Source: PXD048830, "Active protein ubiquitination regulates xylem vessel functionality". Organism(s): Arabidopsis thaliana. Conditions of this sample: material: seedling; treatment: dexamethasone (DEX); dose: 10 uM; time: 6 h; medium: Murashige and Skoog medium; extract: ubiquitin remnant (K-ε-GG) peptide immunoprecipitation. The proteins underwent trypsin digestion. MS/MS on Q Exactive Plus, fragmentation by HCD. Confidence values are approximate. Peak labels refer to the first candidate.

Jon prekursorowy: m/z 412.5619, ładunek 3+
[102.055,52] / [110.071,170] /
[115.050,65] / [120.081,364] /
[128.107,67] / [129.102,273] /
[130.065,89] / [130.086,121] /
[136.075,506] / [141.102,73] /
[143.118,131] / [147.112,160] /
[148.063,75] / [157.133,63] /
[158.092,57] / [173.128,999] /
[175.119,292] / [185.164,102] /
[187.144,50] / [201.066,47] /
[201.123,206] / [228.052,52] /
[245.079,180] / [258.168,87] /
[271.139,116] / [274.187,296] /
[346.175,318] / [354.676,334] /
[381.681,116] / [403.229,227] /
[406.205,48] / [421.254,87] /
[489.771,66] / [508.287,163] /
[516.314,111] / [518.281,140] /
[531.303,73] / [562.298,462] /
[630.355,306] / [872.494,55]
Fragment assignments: 175.119 -> y(1), 274.187 -> y(2), 403.229 -> y(3), 516.314 -> y(4), 630.355 -> y(5), 872.494 -> y(6), 518.281 -> y(7)²⁺, 201.123 -> b(2), 158.092 -> y(1)-NH3, 346.175 -> b(3)-H2O, 173.128 -> a(2), 406.205 -> internal YK[GG], 102.055 -> Imm-E, 136.075 -> Imm-Y
Proposed sequence: SIYK[GG]NLEVR, 0.99
Elemental formula: C54H90N16O17
Theoretical neutral mass: 1234.6670 Da
Precursor mass error: -2.5 ppm
Intensity explained: 50%
Bond coverage: 7 of 8
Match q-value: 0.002
Observed mass: 1234.664 Da
Order not shown by the fragments: S1-I2